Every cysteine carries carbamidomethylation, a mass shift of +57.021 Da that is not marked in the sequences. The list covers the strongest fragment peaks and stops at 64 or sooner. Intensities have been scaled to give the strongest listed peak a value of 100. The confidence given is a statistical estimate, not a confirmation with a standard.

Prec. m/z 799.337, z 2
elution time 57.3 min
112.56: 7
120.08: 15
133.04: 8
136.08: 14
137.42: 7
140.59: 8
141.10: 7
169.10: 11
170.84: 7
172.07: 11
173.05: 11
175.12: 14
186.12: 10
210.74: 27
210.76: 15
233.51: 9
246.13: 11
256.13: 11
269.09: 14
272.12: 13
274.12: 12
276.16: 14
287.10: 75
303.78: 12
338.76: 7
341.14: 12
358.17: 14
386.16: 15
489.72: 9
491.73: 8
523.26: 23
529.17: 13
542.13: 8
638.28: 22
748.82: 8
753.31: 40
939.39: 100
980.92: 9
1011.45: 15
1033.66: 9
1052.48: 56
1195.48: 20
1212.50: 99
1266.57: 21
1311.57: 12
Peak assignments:
175.12,y1 +R
523.26,y4 +NFS
638.28,y5 +D
753.31,y6 +D
939.39,y7 +W
1052.48,y8 +L
1212.50,y9 +C
1311.57,y10 +V
173.05,b2 +DG
287.10,b3 +N
386.16,b4 +V
1195.48,y9-NH3
269.09,b3-H2O
529.17,b5-NH3
358.17,a4
172.07,int GN
246.13,int CL-CO
274.12,int CL
120.08,F immonium
133.04,C(cam) immonium
Proposed peptide: DGNVCLWDDNFSR, very high
Mods: only the fixed ones | Elemental formula: C67H96N20O24S | Calculated mass: 1596.6627 Da | Matched intensity: 68% | Cleavages seen: 9 of 12 | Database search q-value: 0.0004 | From protein: Echinoderm microtubule-associated protein-like 6 (LOC116305603, A0A6P8IWD2) | Precursor neutral mass: 1596.659 Da

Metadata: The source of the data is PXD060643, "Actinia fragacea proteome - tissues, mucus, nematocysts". Source organism: Actinia fragacea. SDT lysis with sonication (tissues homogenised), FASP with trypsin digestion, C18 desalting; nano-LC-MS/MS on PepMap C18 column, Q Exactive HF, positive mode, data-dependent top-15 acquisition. Sample conditions: extract: SDT buffer protein extract, trypsin digest. Protease for the digest: trypsin. Instrument: Q Exactive HF, HCD.